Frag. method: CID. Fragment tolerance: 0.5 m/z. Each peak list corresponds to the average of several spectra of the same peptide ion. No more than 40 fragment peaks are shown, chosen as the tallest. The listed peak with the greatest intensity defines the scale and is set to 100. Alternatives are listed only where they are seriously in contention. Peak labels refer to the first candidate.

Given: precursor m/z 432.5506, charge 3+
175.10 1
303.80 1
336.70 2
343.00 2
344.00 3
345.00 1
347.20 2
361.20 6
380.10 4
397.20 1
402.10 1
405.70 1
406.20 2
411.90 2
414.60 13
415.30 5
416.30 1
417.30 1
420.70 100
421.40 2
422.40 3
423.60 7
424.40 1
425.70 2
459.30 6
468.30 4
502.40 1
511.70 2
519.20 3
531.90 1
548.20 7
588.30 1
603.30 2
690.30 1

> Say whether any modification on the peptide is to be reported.
No, there is none to report.

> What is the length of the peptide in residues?
12 residues long.

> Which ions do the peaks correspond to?
361.20	y3 +SVR
519.20	y5 +SA
468.30	b9 2+
415.30	y4-NH3
459.30	b9-H2O 2+
416.30	y4-NH3 isotope

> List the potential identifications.
RMDVTSSSASVR - confident

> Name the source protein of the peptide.
Aldo-keto reductase family 7 member A3 (Akr7a3, P38918), residues 18 to 29.

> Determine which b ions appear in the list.
b9.

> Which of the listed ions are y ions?
y3 and y5.